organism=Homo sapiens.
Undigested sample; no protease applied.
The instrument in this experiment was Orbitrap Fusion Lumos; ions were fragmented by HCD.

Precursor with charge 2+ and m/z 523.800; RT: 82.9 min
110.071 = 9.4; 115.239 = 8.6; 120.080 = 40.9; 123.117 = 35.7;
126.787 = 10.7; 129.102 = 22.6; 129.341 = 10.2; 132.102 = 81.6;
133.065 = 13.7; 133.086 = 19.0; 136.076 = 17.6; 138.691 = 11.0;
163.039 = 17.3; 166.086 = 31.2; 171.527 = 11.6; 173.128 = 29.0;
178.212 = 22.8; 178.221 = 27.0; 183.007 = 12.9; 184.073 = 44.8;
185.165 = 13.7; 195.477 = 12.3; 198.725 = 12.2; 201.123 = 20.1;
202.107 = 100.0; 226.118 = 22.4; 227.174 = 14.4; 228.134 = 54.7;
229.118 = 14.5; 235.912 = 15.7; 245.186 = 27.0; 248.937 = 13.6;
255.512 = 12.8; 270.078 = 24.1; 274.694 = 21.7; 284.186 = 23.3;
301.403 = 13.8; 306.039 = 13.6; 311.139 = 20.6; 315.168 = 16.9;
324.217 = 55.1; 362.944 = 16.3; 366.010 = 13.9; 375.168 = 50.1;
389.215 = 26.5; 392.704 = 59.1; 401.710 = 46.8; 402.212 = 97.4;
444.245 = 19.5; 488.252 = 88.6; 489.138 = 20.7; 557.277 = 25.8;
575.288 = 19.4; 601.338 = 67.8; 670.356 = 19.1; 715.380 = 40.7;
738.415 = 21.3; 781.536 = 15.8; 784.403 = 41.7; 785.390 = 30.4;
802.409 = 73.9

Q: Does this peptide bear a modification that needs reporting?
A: Yes, report oxidation on M3.

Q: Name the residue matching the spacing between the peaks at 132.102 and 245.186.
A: A gap of 113.084 fits leucine or isoleucine (L/I), residue mass 113.084.

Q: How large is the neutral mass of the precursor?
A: Neutral mass = 2 × (m/z − 1.00728) = 1045.585 Da.

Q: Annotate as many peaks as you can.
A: 132.102 [y1 +I], 245.186 [y2 +L], 228.134 [b2 +VQ], 375.168 [b3 +M[+15.9949]], 488.252 [b4 +I], 601.338 [b5 +L], 715.380 [b6 +N], 802.409 [b7 +S], 227.174 [y2-H2O], 738.415 [b7-CH4SO], 784.403 [b7-H2O], 785.390 [b7-NH3], 315.168 [internal-LNS]

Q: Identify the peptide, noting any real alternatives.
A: VQM[+15.9949]ILNSLI [0.99]

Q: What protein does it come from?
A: Platelet glycoprotein 4 (CD36, P16671), residues 154 to 162.

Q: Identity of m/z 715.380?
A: At m/z 715.380: b6, corresponding to the first 6 residues (VQMILN), charge 1+.

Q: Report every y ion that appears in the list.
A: y1 and y2.

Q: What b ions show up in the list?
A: b2, b3, b4, b5, b6 and b7.